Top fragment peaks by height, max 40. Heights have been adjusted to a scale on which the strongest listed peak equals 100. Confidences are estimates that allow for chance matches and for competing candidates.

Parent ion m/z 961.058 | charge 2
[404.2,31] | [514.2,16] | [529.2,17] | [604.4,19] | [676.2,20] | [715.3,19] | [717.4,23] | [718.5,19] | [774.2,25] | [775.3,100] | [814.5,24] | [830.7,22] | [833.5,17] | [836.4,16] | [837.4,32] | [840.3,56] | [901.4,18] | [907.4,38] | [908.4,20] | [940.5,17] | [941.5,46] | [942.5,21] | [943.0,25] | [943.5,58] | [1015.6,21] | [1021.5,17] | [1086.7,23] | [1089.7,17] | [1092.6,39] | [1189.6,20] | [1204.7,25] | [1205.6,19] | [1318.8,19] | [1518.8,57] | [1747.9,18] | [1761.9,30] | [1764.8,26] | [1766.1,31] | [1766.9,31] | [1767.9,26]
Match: (+304.21)-VAEILALAGQTLFDR (90%)
Formula: C81[13C]7H146N20[15N]2O25 | Monoisotopic mass: 1920.1005 Da | Intensity explained: 19% | Bond coverage: 6 of 14 | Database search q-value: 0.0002 | Protein's organism: Streptomyces formicae | Order taken from the database: A2-E3, L5-A6, G9-R15
Ion assignments:
[404.2,31] [b1] | [514.2,16] [n/a] | [529.2,17] [n/a] | [604.4,19] [b3] | [676.2,20] [n/a] | [715.3,19] [n/a] | [717.4,23] [b4] | [718.5,19] [n/a] | [774.2,25] [n/a] | [775.3,100] [n/a] | [814.5,24] [n/a] | [830.7,22] [n/a] | [833.5,17] [n/a] | [836.4,16] [y7] | [837.4,32] [n/a] | [840.3,56] [n/a] | [901.4,18] [b6] | [907.4,38] [y8] | [908.4,20] [y8 M+1] | [940.5,17] [n/a] | [941.5,46] [n/a] | [942.5,21] [n/a] | [943.0,25] [n/a] | [943.5,58] [n/a] | [1015.6,21] [n/a] | [1021.5,17] [n/a] | [1086.7,23] [n/a] | [1089.7,17] [n/a] | [1092.6,39] [n/a] | [1189.6,20] [n/a] | [1204.7,25] [y11] | [1205.6,19] [y11 M+1] | [1318.8,19] [n/a] | [1518.8,57] [n/a] | [1747.9,18] [n/a] | [1761.9,30] [n/a] | [1764.8,26] [n/a] | [1766.1,31] [n/a] | [1766.9,31] [n/a] | [1767.9,26] [n/a]

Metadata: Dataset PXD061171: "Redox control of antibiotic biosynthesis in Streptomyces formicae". The sample comes from Streptomyces formicae. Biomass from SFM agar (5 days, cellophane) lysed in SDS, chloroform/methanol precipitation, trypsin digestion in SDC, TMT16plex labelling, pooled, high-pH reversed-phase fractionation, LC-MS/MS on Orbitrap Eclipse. Conditions of this sample: material: whole-cell biomass; medium: SFM agar; time: 5 days growth. Peptides were produced with trypsin as the protease. Mass spectrometer: Orbitrap Eclipse. Fragmentation method: CID. Fragment tolerance: 0.5 m/z.